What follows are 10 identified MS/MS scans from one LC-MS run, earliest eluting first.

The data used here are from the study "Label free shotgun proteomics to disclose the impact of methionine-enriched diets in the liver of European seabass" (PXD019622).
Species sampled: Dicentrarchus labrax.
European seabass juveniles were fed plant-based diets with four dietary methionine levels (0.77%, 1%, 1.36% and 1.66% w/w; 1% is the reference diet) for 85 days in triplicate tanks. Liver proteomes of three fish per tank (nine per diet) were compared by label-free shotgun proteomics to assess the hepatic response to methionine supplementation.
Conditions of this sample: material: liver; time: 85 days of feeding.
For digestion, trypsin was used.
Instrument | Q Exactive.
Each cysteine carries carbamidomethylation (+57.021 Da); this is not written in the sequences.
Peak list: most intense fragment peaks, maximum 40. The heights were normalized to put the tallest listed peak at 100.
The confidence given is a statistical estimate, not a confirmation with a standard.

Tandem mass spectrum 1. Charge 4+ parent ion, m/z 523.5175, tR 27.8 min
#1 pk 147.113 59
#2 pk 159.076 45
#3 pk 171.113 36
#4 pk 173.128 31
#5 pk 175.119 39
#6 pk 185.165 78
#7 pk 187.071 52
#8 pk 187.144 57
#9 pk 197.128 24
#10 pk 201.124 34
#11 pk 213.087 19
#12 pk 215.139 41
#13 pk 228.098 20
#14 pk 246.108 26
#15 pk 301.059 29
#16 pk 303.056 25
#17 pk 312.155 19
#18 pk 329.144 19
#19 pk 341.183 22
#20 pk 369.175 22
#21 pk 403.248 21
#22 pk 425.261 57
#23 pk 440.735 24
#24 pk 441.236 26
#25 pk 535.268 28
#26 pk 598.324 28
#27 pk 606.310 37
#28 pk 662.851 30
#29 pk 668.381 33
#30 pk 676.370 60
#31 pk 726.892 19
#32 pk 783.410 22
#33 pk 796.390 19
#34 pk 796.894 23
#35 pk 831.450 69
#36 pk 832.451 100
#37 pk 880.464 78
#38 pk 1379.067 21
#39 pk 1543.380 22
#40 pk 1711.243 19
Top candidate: LGETVTSHGSIEPDKDHIR - 90%
Molecular formula: C88H143N27O32 | Intensity explained: 26% | Protein match: Glycylpeptide N-tetradecanoyltransferase (nmt1a, A0A8C4HDV4) | Location: 114-132
Fragment matches: [(171.113, "b2"), (175.119, "y1"), (341.183, "int(PDK)"), (425.261, "y3"), (440.735, "y7^2+"), (441.236, "y7^2+ isotope"), (668.381, "y5"), (783.410, "y6"), (796.390, "y14^2+"), (796.894, "y14^2+ isotope"), (880.464, "y7")]

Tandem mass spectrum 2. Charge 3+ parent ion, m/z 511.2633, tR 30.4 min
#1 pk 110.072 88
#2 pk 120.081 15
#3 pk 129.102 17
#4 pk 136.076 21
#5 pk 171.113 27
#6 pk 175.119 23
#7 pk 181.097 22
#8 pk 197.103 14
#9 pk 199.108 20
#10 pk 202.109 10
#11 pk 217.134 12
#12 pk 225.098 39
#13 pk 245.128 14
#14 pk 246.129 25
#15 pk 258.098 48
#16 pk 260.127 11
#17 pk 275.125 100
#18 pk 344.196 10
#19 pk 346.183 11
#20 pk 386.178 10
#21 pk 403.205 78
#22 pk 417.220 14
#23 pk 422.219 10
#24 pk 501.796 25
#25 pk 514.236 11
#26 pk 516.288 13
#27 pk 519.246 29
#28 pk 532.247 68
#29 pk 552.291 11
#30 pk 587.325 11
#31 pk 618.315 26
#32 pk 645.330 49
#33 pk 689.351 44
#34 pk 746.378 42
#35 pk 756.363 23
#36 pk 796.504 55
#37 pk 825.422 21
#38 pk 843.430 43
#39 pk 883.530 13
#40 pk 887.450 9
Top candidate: HHPFVAPTLEGGNR - 99%
Molecular formula: C68H102N22O19 | Intensity explained: 71% | Protein match: Electron transfer flavoprotein-ubiquinone oxidoreductase (etfdh, A0A8C4HPZ1) | Location: 352-365
Fragment matches: [(110.072, "immonium H"), (120.081, "immonium F"), (171.113, "int(VA)"), (175.119, "y1"), (181.097, "int(PT-H2O)"), (199.108, "int(PT)"), (202.109, "y4^2+"), (217.134, "int(PF-CO)"), (245.128, "int(PF)"), (260.127, "b4^2+"), (275.125, "b2"), (344.196, "int(PFV)"), (346.183, "y3"), (386.178, "y4-NH3"), (403.205, "y4"), (422.219, "y8^2+"), (514.236, "y5-H2O"), (519.246, "b4"), (532.247, "y5"), (618.315, "b5"), (645.330, "y6"), (689.351, "b6"), (746.378, "y7"), (825.422, "y8-H2O"), (843.430, "y8"), (887.450, "b8")]

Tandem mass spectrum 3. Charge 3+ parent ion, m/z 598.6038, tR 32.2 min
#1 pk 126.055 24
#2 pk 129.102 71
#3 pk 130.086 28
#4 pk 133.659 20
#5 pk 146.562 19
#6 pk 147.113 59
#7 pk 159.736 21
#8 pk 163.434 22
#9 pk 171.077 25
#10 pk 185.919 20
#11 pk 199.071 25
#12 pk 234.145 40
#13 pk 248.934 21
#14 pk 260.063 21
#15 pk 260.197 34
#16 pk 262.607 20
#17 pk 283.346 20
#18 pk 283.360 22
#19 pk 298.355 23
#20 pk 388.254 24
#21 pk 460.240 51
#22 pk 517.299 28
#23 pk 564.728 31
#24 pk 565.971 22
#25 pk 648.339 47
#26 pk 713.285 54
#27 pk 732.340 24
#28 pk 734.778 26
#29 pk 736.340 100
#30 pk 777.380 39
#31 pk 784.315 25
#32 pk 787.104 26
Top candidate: QSDNREASEEMEQLK - 99%
Molecular formula: C70H116N22O31S | Intensity explained: 47%
Fragment matches: [(129.102, "y1-H2O"), (130.086, "y1-NH3"), (147.113, "y1"), (199.071, "b2-NH3"), (260.197, "y2"), (388.254, "y3"), (517.299, "y4"), (564.728, "b10-H2O^2+"), (648.339, "y5"), (713.285, "b6-NH3"), (732.340, "y12^2+"), (777.380, "y6"), (784.315, "b7-NH3")]

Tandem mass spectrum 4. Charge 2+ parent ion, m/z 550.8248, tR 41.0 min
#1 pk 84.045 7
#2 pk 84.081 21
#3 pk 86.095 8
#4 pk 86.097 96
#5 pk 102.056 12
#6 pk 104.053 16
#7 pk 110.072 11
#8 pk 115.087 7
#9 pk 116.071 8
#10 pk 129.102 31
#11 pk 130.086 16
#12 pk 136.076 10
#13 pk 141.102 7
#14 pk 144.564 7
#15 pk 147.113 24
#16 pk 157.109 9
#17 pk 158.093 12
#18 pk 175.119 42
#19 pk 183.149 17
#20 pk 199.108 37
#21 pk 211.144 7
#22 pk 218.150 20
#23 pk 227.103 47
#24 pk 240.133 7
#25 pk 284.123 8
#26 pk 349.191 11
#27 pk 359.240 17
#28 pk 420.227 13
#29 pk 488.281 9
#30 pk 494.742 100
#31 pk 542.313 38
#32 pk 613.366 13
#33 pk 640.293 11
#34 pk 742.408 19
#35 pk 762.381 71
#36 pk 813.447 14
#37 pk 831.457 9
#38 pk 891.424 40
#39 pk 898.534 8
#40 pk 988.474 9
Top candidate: RITIEEAIR - 99%
Molecular formula: C47H85N15O15 | Intensity explained: 34% | Protein match: Desmoplakin a (LOC127373778, A0A8C4HWH1) | Location: 2592-2600
Fragment matches: [(84.045, "immonium E-H2O"), (86.097, "immonium L/I"), (102.056, "immonium E"), (157.109, "y1-H2O"), (158.093, "y1-NH3"), (175.119, "y1"), (359.240, "y3"), (488.281, "y4"), (542.313, "precursor-NH3^2+"), (613.366, "b5"), (742.408, "b6"), (813.447, "b7"), (831.457, "y7")]

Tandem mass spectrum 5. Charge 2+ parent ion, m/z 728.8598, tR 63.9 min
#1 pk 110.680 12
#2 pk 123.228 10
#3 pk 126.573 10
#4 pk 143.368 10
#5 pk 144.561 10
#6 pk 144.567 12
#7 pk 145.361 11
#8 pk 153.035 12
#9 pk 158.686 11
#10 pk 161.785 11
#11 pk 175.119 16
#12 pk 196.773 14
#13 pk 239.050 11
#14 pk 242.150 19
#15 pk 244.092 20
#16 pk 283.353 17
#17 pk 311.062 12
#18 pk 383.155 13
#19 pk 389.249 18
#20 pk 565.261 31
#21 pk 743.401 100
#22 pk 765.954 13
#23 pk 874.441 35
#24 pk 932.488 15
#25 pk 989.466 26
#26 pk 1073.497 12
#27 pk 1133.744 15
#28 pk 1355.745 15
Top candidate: EPIQDMPQETLR - 90%
Molecular formula: C61H101N17O22S | Intensity explained: 52%
Fragment matches: [(175.119, "y1"), (242.150, "int(IQ)"), (244.092, "int(QD)"), (389.249, "y3"), (565.261, "b5-H2O"), (743.401, "y6"), (874.441, "y7"), (989.466, "y8")]

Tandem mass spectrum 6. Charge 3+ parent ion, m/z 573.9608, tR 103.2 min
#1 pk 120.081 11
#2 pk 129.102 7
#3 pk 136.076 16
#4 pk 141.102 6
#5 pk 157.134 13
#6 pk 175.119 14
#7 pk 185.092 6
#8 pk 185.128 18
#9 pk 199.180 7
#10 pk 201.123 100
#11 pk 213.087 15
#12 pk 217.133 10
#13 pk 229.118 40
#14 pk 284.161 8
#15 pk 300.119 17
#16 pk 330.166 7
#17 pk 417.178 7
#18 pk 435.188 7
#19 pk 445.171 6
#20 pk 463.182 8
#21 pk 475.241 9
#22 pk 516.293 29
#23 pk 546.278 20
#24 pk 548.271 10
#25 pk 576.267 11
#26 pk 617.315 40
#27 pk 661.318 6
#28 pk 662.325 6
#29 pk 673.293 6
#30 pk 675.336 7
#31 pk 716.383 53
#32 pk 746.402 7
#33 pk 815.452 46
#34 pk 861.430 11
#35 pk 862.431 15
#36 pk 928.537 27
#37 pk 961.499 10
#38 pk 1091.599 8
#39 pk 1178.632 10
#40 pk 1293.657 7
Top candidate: DLTPDSYLVVAAHYR - 99%
Molecular formula: C78H118N20O24 | Intensity explained: 70% | Protein match: Growth arrest-specific 2a (A0A8P4KTK0) | Location: 286-300
Fragment matches: [(136.076, "immonium Y"), (175.119, "y1"), (185.092, "int(PD-CO)"), (201.123, "a2"), (213.087, "int(PD)"), (229.118, "b2"), (300.119, "int(PDS)"), (330.166, "b3"), (463.182, "int(PDSY)"), (475.241, "y3"), (546.278, "y4"), (576.267, "int(PDSYL)"), (617.315, "y5"), (675.336, "int(PDSYLV)"), (716.383, "y6"), (815.452, "y7"), (928.537, "y8"), (1091.599, "y9"), (1178.632, "y10"), (1293.657, "y11")]

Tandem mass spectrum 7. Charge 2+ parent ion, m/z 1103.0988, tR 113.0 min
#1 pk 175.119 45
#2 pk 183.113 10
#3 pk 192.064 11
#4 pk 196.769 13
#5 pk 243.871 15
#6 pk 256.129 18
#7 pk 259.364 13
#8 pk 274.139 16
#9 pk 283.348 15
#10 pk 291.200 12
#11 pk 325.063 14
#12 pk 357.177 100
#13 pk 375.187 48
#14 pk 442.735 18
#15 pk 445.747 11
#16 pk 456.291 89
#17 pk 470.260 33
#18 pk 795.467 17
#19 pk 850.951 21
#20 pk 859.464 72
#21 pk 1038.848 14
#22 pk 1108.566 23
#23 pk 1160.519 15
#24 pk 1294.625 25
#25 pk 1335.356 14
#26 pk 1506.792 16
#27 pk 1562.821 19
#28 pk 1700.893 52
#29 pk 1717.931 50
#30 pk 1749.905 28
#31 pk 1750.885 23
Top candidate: SSVTIPPPACMLRPLEAPLR - 90%
Molecular formula: C97H165N27O27S2 | Intensity explained: 70%
Fragment matches: [(175.119, "y1"), (256.129, "b3-H2O"), (274.139, "b3"), (357.177, "b4-H2O"), (375.187, "b4"), (456.291, "y4"), (470.260, "b5-H2O"), (795.467, "y7"), (850.951, "y15-NH3^2+"), (859.464, "y15^2+"), (1506.792, "y13-NH3"), (1700.893, "y15-NH3"), (1717.931, "y15"), (1749.905, "b16")]

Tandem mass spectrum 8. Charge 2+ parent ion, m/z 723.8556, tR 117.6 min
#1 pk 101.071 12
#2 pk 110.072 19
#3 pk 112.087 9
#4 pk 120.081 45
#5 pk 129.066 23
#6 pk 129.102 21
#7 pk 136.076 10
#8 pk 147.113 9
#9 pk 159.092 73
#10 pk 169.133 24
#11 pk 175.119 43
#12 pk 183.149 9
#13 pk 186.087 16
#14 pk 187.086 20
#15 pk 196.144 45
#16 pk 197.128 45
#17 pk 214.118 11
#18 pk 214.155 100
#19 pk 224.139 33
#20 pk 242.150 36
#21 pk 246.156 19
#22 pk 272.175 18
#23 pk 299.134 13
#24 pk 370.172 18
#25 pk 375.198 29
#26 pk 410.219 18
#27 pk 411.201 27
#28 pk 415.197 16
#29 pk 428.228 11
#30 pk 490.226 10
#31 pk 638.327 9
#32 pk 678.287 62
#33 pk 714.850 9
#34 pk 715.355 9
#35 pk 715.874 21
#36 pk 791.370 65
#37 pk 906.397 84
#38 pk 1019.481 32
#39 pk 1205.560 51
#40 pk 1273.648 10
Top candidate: QIWIDLGMDEAR - 99%
Molecular formula: C63H99N17O20S | Intensity explained: 67% | Protein match: Alanine--tRNA ligase (AARS, A0A8C4ETP0) | Location: 190-201
Fragment matches: [(101.071, "a1"), (112.087, "immonium R-NH3"), (159.092, "immonium W"), (175.119, "y1"), (214.155, "a2"), (224.139, "b2-H2O"), (242.150, "b2"), (246.156, "y2"), (375.198, "y3"), (410.219, "b3-H2O"), (411.201, "b3-NH3"), (415.197, "int(WID)"), (428.228, "b3"), (490.226, "y4"), (638.327, "b5-H2O"), (678.287, "y6"), (714.850, "precursor-H2O^2+"), (715.355, "precursor-H2O^2+ isotope"), (791.370, "y7"), (906.397, "y8"), (1019.481, "y9"), (1205.560, "y10")]

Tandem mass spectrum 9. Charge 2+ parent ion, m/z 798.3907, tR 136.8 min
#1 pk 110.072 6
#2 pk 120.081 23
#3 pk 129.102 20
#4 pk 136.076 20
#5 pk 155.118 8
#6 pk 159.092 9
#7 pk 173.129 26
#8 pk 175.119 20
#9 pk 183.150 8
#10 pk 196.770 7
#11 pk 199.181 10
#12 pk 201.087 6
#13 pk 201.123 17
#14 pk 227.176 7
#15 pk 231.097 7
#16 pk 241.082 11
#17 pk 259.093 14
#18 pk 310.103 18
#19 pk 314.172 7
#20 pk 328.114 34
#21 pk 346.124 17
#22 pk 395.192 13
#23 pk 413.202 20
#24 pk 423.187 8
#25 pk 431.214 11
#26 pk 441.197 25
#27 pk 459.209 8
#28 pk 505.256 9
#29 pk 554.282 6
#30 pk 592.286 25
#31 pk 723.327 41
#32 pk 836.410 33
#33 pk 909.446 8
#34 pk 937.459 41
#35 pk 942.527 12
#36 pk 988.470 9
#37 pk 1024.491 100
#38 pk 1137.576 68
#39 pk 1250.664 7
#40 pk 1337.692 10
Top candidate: EESILSTLMSCGIR - 99%
Molecular formula: C65H114N18O24S2 | Intensity explained: 73% | Protein match: D-glutamate cyclase (dglucy, A0A8C4GHY8) | Location: 645-658
Fragment matches: [(173.129, "int(SI-CO)"), (175.119, "y1"), (199.181, "int(IL-CO)"), (201.123, "int(SI)"), (227.176, "int(IL)"), (231.097, "a2"), (241.082, "b2-H2O"), (259.093, "b2"), (328.114, "b3-H2O"), (346.124, "b3"), (431.214, "a4"), (441.197, "b4-H2O"), (459.209, "b4"), (505.256, "y4"), (554.282, "b5-H2O"), (592.286, "y5"), (723.327, "y6"), (836.410, "y7"), (937.459, "y8"), (1024.491, "y9"), (1137.576, "y10"), (1250.664, "y11"), (1337.692, "y12")]

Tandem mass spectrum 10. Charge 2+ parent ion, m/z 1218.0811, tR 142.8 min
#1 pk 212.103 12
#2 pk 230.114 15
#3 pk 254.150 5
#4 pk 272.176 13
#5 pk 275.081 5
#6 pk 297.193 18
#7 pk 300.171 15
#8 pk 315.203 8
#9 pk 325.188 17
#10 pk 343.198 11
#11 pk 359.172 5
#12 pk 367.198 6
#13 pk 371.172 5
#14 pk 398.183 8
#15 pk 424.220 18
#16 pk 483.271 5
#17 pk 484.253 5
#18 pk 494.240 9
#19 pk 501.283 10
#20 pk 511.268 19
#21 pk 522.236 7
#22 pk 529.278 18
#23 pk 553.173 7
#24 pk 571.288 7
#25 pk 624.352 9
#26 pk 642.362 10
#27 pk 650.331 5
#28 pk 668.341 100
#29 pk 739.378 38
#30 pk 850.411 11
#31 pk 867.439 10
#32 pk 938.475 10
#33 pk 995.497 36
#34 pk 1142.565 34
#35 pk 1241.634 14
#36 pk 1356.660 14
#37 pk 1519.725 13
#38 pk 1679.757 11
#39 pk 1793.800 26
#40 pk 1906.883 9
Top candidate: AGTIWINCYDVFGAQAPFGGYK - 99%
Molecular formula: C114H159N27O31S | Intensity explained: 90% | Protein match: aldehyde dehydrogenase (NAD(+)) (LOC127367446, A0A8C4I7D7) | Location: 502-523
Fragment matches: [(212.103, "b3-H2O"), (230.114, "b3"), (272.176, "int(IW-CO)"), (275.081, "int(NC)"), (300.171, "int(IW)"), (315.203, "a4"), (325.188, "b4-H2O"), (343.198, "b4"), (359.172, "int(PFGG)"), (367.198, "y3"), (424.220, "y4"), (501.283, "a5"), (511.268, "b5-H2O"), (522.236, "int(PFGGY)"), (529.278, "b5"), (553.173, "int(NCYD)"), (571.288, "y5"), (624.352, "b6-H2O"), (642.362, "b6"), (668.341, "y6"), (739.378, "y7"), (850.411, "y8-NH3"), (867.439, "y8"), (938.475, "y9"), (995.497, "y10"), (1142.565, "y11"), (1241.634, "y12"), (1356.660, "y13"), (1519.725, "y14"), (1679.757, "y15"), (1793.800, "y16"), (1906.883, "y17")]